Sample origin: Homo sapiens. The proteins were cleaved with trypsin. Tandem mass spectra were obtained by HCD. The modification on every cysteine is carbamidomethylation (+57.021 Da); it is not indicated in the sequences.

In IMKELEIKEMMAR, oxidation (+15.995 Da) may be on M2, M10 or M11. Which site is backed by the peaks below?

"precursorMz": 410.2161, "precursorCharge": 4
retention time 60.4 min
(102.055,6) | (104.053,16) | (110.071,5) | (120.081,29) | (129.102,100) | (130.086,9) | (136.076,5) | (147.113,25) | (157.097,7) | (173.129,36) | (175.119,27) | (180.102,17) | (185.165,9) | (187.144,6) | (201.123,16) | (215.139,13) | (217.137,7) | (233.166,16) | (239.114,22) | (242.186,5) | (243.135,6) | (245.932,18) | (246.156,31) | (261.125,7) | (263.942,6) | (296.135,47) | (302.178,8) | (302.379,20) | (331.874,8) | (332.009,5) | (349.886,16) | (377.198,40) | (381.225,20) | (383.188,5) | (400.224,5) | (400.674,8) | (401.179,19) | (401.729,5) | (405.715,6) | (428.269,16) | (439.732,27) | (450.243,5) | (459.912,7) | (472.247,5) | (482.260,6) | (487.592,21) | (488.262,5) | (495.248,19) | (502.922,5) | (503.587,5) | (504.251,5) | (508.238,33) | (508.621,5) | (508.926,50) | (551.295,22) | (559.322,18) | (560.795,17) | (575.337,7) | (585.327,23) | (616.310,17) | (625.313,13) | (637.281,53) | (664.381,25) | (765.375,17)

Fits M2, not M10: y7^2+ at 439.732, y4 at 508.238 and y5 at 637.281. It is M2, and not M11, that fits y3 at 377.198, y4 at 508.238 and y5 at 637.281. Site = M2; peptide = IM(+15.99)KELEIKEMMAR.

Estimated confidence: very strong, 99%
Annotation:
102.055	imm. E
104.053	imm. M
175.119	y1
246.156	y2
261.125	b2
377.198	y3
383.188	y6^2+
405.715	parent-H2O^4+
439.732	y7^2+
459.912	y11^3+
495.248	y8-H2O^2+
504.251	y8^2+
508.238	y4
508.926	y12^3+
560.795	y9^2+
616.310	y10-H2O^2+
625.313	y10^2+
637.281	y5
765.375	y6